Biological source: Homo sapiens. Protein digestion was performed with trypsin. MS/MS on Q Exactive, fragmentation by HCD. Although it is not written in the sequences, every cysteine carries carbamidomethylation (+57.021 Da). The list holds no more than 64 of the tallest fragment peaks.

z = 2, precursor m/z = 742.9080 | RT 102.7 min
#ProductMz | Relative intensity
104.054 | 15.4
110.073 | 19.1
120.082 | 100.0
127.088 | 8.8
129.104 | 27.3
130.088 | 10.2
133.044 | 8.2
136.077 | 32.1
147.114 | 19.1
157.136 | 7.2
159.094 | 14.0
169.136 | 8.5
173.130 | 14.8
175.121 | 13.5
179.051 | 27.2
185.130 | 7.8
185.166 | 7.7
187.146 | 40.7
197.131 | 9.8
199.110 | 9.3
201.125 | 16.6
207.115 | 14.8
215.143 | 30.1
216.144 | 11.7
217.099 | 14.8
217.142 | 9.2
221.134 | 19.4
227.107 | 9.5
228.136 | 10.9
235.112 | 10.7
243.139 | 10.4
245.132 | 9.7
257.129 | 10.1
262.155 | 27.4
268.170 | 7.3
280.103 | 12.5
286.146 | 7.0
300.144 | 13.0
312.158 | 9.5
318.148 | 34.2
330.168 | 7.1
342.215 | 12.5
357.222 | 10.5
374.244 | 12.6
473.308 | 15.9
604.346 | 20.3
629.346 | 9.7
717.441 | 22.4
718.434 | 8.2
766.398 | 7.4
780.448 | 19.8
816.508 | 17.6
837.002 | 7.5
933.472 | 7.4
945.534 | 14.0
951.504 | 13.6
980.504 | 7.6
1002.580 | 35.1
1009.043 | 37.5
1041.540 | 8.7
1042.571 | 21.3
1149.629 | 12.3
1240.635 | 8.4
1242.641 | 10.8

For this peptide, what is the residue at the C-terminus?
K (lysine).

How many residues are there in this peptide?
Its length is 13 residues.

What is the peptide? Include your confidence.
FSTFGEVLMVQVK
Match confidence: very strong, 99%

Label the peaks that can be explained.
{"Imm-M": 104.054, "Imm-F": 120.082, "y1-H2O": 129.104, "y1-NH3": 130.088, "y1": 147.114, "a2": 207.115, "b2-H2O": 217.099, "b2": 235.112, "b3-H2O": 318.148, "y3-NH3": 357.222, "y3": 374.244, "y4": 473.308, "y5": 604.346, "y6": 717.441, "y7": 816.508, "y8": 945.534, "y9": 1002.580, "y10": 1149.629}

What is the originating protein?
TAR DNA-binding protein 43 (TARDBP, Q13148), residues 124 to 136.

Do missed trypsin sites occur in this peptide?
No site was missed.